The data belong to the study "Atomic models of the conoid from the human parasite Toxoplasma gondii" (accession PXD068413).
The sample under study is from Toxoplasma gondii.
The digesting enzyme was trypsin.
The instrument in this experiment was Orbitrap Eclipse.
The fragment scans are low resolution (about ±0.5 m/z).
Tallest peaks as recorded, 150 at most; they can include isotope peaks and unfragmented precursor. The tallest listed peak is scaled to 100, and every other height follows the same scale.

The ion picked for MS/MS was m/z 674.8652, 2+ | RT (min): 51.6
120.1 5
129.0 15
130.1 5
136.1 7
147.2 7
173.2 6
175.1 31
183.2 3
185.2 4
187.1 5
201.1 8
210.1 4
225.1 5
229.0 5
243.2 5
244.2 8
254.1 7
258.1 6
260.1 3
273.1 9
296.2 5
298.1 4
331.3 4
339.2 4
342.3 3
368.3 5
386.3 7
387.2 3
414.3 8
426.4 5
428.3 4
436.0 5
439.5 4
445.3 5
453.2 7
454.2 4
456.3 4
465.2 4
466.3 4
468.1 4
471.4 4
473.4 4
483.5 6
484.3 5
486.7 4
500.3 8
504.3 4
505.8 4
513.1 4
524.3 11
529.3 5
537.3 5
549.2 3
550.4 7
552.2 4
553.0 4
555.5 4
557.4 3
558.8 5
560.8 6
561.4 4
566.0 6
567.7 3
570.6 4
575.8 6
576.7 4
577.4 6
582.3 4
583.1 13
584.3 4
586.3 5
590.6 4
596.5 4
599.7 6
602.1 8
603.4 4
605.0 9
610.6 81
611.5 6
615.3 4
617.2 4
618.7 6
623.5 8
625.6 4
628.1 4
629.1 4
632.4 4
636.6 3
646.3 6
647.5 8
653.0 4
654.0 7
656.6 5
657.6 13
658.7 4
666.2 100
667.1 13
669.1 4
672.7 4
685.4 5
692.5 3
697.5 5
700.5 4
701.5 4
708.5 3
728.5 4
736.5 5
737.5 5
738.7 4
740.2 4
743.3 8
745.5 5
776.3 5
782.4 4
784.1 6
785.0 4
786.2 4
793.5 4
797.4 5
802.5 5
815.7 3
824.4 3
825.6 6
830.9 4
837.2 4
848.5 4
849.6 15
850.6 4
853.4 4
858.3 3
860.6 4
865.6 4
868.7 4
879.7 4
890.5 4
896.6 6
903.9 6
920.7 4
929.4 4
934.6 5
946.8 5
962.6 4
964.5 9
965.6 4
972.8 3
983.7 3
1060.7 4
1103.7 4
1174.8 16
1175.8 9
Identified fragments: 136.1 is imm(Y) | 175.1 is y1 | 201.1 is a2 | 273.1 is y2-NH3 | 368.3 is b3-NH3 | 453.2 is y3 | 500.3 is b4 | 524.3 is y4 | 610.6 is y10++ | 623.5 is y5 | 666.2 is precursor-H2O++ | 736.5 is y6 | 825.6 is b7 | 849.6 is y7 | 850.6 is y7 isotope | 896.6 is b8 | 964.5 is y8 | 965.6 is y8 isotope | 1174.8 is b10 | 1175.8 is b10 isotope
Call: EVRDILVAYDR [99%]
Modified residues: none
Calculated mass: 1347.7147 Da
Precursor mass error: +0.9 ppm
Explained intensity: 36%
Cleavages seen: 8 of 10
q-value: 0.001
Organism: Toxoplasma gondii
Observed mass: 1347.716 Da
Residues whose order the peaks leave open: V2-R3, Y9-D10